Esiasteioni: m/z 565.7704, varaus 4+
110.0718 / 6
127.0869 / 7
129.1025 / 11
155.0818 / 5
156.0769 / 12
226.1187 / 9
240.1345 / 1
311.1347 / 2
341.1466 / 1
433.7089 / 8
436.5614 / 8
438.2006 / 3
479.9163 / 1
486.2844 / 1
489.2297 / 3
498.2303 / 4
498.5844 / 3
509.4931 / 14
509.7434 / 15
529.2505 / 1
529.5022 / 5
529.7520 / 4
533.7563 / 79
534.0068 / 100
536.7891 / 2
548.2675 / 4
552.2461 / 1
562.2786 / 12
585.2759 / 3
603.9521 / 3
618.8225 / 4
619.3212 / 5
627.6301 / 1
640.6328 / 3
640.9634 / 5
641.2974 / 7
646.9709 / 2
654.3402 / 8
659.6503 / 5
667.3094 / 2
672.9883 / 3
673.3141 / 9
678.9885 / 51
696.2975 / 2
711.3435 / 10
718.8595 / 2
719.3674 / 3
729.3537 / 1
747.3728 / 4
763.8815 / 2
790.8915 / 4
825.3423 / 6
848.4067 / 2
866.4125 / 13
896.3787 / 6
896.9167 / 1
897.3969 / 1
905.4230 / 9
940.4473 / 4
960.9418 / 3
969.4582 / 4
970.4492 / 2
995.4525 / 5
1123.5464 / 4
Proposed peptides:
1) AGPPQDNSGEALKEPERAQEH (prob. 0.99)
PTMs: none; Elemental formula: C93H146N30O36; Calculated monoisotopic mass: 2259.0516 Da; Mass error: +0.4 ppm; Matched intensity: 79%; Backbone bonds with an ion: 13 of 20; Protein match: DENN domain-containing protein 2D (DENND2D, Q9H6A0)
Assigned peaks:
156.08 → y1
866.41 → y7
433.71 → y7^2
995.45 → y8
498.23 → y8^2
1123.55 → y9
562.28 → y9^2
618.82 → y10^2
654.34 → y11^2
436.56 → y11^3
718.86 → y12^2
747.37 → y13^2
498.58 → y13^3
790.89 → y14^2
905.42 → y16^2
603.95 → y16^3
969.46 → y17^2
678.99 → y18^3
509.49 → y18^4
711.34 → y19^3
533.76 → y19^4
226.12 → b3
848.41 → y7-H2O
489.23 → y8-H2O^2
896.92 → y16-NH3^2
960.94 → y17-NH3^2
341.15 → int. PQD
438.20 → int. PPQD
552.25 → int. PPQDN
110.07 → immonium H
509.74 → y18^4 13C
534.01 → y19^4 13C
619.32 → y10^2 13C
719.37 → y12^2 13C

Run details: The sample was obtained from Homo sapiens. The experiment used HCD for fragmentation.